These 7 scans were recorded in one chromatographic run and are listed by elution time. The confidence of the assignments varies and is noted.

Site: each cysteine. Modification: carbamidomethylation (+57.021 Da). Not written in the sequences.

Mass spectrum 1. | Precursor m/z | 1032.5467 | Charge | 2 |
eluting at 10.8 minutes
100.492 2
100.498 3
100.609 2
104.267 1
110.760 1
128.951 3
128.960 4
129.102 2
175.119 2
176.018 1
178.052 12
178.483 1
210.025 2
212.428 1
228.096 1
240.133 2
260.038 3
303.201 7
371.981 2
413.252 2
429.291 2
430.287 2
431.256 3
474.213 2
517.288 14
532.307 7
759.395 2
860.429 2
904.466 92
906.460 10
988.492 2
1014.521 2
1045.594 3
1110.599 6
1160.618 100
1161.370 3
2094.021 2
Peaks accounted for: none
Candidate: not identified
Precursor neutral mass: 2063.079 Da

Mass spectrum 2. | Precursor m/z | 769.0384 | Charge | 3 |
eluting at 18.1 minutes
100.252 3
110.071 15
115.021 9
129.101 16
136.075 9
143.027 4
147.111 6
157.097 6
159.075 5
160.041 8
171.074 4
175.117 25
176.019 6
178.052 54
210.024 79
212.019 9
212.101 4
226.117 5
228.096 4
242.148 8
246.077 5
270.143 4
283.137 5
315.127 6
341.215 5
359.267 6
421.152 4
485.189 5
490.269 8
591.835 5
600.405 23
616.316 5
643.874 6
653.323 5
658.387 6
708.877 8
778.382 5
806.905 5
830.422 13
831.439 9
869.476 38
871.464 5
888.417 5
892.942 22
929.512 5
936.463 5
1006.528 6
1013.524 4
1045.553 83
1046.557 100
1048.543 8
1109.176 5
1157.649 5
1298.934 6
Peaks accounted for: Imm-H at 110.071 | b2 at 159.075 | y1 at 175.117 | b3-H2O at 228.096 | b4-H2O at 315.127 | y6 at 658.387 | y15-H2O++ at 806.905 | y8 at 869.476 | y17++ at 892.942 | y18++ at 936.463 | y9 at 1006.528
Candidate: TGSSTSPGQSPSPQHPNPTSVVR - fairly confident
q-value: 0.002; Precursor neutral mass: 2304.093 Da

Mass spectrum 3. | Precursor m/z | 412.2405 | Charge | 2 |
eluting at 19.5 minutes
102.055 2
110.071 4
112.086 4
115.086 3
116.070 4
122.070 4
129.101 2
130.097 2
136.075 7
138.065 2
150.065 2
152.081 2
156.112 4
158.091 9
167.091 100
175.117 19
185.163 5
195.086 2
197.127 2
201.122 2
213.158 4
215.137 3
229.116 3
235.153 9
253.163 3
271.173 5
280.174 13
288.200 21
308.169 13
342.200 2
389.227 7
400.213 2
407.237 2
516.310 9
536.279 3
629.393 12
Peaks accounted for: none
Candidate: unknown
Precursor neutral mass: 822.466 Da

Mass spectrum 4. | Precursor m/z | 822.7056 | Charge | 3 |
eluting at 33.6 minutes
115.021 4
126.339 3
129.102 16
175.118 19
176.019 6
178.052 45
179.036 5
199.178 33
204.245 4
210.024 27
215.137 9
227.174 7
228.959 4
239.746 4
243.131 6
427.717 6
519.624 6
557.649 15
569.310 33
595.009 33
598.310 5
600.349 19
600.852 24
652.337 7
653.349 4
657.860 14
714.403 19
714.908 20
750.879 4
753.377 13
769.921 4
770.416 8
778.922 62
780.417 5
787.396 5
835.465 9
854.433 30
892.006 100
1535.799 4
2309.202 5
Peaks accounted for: none
Candidate: unknown
Precursor neutral mass: 2465.095 Da

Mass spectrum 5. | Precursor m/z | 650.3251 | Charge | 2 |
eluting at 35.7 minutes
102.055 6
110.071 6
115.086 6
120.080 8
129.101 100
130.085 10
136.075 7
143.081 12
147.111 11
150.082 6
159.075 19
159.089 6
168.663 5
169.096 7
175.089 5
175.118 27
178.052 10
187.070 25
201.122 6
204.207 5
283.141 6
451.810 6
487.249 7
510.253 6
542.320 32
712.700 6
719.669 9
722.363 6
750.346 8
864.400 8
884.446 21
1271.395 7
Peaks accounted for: none
Candidate: unknown
Precursor neutral mass: 1298.636 Da

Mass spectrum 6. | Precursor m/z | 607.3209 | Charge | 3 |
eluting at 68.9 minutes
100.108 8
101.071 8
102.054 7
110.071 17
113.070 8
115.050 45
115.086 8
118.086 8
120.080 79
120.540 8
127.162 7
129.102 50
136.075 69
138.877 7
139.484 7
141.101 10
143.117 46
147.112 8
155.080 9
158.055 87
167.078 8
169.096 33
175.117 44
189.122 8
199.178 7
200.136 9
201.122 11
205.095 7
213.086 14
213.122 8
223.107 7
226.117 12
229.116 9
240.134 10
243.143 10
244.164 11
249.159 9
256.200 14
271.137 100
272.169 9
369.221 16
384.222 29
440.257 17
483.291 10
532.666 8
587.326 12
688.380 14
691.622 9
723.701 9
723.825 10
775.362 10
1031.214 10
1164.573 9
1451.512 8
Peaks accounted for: Imm-E at 102.054 | Imm-F at 120.080 | Imm-Y at 136.075 | y1 at 175.117 | a2 at 249.159 | y2 at 272.169 | y3 at 369.221 | y4 at 440.257 | y5 at 587.326 | y6 at 688.380
Candidate: LYPGTTGTVELTFAPPR - fairly confident
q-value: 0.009; Precursor neutral mass: 1818.941 Da

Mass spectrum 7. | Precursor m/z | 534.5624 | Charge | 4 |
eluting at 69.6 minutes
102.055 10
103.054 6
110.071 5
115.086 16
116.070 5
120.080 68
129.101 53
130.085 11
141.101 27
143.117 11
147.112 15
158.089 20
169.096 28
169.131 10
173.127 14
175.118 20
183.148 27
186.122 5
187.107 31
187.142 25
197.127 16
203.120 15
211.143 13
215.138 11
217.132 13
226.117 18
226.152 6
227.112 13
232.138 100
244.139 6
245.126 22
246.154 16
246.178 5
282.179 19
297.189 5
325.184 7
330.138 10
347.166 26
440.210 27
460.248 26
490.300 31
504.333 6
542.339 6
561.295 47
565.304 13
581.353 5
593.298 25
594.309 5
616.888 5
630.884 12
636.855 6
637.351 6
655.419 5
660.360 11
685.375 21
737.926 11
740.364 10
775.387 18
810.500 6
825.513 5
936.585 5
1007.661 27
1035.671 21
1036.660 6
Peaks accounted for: none
Candidate: no peptide assigned
Precursor neutral mass: 2134.220 Da

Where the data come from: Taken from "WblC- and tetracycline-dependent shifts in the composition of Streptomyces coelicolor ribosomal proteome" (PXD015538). The sample was taken from Streptomyces coelicolor A3(2). YEME cultures treated with 0.25 µg/ml tetracycline for 2 h; 70S ribosomes purified by sucrose gradient, urea denatured, reduced, alkylated, trypsin digested, C18 cleaned; nanoLC C18 100 min gradient, Q Exactive HCD, label-free quantification in MaxQuant. Protease for the digest: trypsin. Instrument: Q Exactive, HCD.